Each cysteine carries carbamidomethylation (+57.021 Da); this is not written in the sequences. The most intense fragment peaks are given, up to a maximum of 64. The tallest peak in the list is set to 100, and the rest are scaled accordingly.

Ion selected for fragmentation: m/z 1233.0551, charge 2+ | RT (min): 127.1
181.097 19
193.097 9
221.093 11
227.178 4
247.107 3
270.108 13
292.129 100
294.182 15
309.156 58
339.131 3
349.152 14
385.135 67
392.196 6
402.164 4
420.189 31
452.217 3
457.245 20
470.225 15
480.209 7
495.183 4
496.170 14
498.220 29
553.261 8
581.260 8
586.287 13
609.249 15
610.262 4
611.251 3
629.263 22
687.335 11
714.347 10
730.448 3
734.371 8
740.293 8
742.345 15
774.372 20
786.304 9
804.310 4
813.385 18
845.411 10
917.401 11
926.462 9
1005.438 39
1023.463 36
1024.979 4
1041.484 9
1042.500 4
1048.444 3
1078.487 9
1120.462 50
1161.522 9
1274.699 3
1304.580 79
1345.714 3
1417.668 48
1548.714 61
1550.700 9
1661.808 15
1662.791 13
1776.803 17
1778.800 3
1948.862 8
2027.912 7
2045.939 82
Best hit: AGYQPGDDIMLALDCASTEYFK (99%)
Modified residues: only the fixed ones
Precursor error: +1.2 ppm
Share of listed intensity explained: 75%
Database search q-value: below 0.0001
Source protein: Enolase (eno, A1B9D2)
Location: 229-250
Organism: Paracoccus denitrificans
Observed mass: 2464.096 Da
Order taken from the database: A1-Y3, G6-D7, A12-L13, F21-K22
Marked peaks:
m/z 294.182: y2
m/z 457.245: y3
m/z 586.287: y4
m/z 687.335: y5
m/z 774.372: y6
m/z 845.411: y7
m/z 1005.438: y8
m/z 1120.462: y9
m/z 1304.580: y11
m/z 1417.668: y12
m/z 1548.714: y13
m/z 1661.808: y14
m/z 1776.803: y15
m/z 1948.862: y17
m/z 2045.939: y18
m/z 1023.463: y18(2+)
m/z 292.129: b3
m/z 420.189: b4
m/z 804.310: b8
m/z 917.401: b9
m/z 1048.444: b10
m/z 1161.522: b11
m/z 1778.800: b17
m/z 2027.912: y18-H2O
m/z 1078.487: y19-H2O(2+)
m/z 786.304: b8-H2O
m/z 392.196: a4
m/z 193.097: internal GY-CO
m/z 221.093: internal GY
m/z 270.108: internal PGD
m/z 349.152: internal GYQ
m/z 385.135: internal PGDD
m/z 498.220: internal PGDDI
m/z 629.263: internal PGDDIM

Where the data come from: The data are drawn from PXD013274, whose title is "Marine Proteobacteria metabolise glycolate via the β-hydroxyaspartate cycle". The sample derives from Paracoccus denitrificans PD1222. Proteolysis: trypsin. Tandem mass spectra were obtained on Q Exactive.